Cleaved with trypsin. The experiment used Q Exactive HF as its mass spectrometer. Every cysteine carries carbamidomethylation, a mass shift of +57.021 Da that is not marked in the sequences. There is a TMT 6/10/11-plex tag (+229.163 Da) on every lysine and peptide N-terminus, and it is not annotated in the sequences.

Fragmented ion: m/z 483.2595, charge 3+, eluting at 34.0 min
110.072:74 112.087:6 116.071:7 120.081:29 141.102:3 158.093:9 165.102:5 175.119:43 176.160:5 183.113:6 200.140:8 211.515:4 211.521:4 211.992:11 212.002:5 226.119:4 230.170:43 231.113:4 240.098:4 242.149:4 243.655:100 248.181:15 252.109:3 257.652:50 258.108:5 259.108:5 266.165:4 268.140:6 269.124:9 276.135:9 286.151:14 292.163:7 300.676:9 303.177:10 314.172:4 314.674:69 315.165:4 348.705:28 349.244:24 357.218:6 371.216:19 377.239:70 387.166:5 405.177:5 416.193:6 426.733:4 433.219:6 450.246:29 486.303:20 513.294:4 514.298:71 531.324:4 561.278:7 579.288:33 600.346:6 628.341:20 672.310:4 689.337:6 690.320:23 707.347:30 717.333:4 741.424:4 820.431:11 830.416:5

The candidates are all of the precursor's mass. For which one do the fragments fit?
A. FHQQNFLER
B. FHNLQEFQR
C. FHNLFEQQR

(B)
Ion matches (b and y): 4 for A, 13 for B and 11 for C.

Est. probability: 0.99
Identified fragments: 110.072: immonium H | 514.298: b2 | 377.239: b1 | 314.674: b3^2+ | 257.652: b2^2+ | 175.119: y1 | 230.170: intact tag | 579.288: y4 | 707.347: y5 | 450.246: y3 | 120.081: immonium F | 349.244: a1 | 690.320: y5-NH3 | 628.341: b3 | 486.303: a2 | 371.216: b4^2+ | 286.151: y2-NH3 | 820.431: y6 | 303.177: y2 | 158.093: y1-NH3 | 276.135: internal FQ | 561.278: y4-H2O | 433.219: y3-NH3 | 600.346: a3 | 689.337: y5-H2O | 112.087: immonium R-NH3 | 258.108: internal QE | 405.177: internal QEF | 387.166: internal QEF-H2O | 240.098: internal QE-H2O | 741.424: b4 | 426.733: b5-NH3^2+ | 242.149: internal LQ | 252.109: internal HN